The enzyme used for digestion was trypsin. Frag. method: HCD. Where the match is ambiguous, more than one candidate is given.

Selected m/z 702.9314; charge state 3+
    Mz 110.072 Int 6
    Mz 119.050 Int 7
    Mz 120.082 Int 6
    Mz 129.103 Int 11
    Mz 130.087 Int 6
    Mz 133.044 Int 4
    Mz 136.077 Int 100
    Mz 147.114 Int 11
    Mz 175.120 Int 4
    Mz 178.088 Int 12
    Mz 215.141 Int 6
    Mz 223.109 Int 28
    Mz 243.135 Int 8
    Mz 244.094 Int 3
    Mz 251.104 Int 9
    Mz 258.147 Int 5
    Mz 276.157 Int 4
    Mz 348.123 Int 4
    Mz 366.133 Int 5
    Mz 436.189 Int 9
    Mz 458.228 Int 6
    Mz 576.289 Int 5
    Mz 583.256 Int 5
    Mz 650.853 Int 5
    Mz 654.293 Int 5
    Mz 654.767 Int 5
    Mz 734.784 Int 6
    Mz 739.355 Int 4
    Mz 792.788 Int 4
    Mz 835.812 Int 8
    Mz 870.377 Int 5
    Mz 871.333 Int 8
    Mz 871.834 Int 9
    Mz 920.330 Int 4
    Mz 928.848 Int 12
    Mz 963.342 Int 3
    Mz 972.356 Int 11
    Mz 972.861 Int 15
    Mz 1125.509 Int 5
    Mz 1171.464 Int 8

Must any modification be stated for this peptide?
Yes, it bears carbamidomethylation on C7, deamidation on Q13 and carbamidomethylation on C16.

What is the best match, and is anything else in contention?
YSDASDC(cam)HGEDSQ(deam)AFC(cam)EK
Reliability: very strong, 99%
Alternatives: -

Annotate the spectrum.
Imm-Y = 136.077; a2 = 223.109; y17++ isotope = 972.861; y16++ = 928.848; y1-H2O = 129.103; y1 = 147.114; y17++ = 972.356; y3 = 436.189; y15++ isotope = 871.834; b2 = 251.104; y14++ = 835.812; y10 = 1171.464; y15++ = 871.333; y12++ = 734.784; Imm-F = 120.082; y1-NH3 = 130.087; Imm-H = 110.072; y11++ = 654.767; y5 = 654.293; y2-H2O = 258.147; y4 = 583.256; b3 = 366.133; y7 = 870.377; b3-H2O = 348.123; Imm-C(cam) = 133.044; y2 = 276.157; y16-NH3++ = 920.330; y17-H2O++ = 963.342

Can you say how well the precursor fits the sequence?
m/z calculated: 702.9266. Resulting error: +6.9 ppm.